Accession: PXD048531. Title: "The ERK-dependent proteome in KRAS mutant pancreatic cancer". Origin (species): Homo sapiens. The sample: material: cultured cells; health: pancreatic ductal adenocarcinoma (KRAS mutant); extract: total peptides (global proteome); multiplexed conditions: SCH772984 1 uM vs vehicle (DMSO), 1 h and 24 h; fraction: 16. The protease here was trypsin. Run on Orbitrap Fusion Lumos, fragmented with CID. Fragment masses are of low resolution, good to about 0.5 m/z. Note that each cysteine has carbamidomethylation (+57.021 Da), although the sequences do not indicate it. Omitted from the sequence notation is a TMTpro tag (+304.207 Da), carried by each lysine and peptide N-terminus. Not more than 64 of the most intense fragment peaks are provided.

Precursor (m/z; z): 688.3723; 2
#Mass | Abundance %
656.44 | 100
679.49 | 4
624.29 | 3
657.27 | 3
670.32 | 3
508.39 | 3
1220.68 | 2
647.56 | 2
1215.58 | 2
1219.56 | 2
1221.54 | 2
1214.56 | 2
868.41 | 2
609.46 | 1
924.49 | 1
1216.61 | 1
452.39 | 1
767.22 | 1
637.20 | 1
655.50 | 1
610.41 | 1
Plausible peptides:
- M(+15.99)TGEEGK, probability 90%
Protein: Telomere-associated protein RIF1 (RIF1, Q5UIP0); Residues: 37-43; Protein's organism: Homo sapiens; Measured neutral mass: 1374.730 Da; Order not fixed by the main ion series: M1-E5, G6-K7
What each peak is:
679.49,prec-H2O 2+
508.39,y2
868.41,b5